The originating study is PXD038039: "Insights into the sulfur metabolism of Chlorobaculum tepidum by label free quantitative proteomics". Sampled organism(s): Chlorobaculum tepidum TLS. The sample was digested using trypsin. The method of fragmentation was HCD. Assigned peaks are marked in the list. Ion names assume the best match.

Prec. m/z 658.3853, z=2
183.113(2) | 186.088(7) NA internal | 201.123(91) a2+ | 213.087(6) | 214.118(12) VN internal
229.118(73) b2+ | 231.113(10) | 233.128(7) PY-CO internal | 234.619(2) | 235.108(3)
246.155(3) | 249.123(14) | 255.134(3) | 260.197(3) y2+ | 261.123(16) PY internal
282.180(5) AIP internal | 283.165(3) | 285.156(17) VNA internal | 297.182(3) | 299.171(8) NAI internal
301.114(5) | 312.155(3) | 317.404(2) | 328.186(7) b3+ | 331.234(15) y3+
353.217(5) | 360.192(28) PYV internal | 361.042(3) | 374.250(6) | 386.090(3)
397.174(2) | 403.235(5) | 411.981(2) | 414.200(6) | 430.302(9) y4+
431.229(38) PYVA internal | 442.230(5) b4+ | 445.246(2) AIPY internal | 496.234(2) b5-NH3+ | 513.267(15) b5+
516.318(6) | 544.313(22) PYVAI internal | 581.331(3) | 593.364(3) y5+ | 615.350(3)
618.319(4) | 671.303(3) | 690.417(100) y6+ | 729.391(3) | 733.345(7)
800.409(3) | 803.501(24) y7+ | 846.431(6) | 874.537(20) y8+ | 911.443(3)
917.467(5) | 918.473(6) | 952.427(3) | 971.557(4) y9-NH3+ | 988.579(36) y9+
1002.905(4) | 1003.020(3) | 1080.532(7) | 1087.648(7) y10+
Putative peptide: DLVNAIPYVAIK
ID confidence: very high
Could also be: none
Theoretical neutral mass: 1314.7547 Da
Mass error: +1.0 ppm
Protein: Aconitate hydratase B (acn, Q8KEY9)
Neutral mass: 1314.756 Da
Order not fixed by the main ion series: D1-L2, I11-K12
Probably co-isolated: EFPDVKLEDFGNGVYALDEDARK (4+, m/z 657.57): 374.250 = y3+ | 618.319 = y5+ | 733.345 = y6+ | 846.431 = y7+ | 917.467 = y8+ | 1080.532 = y9+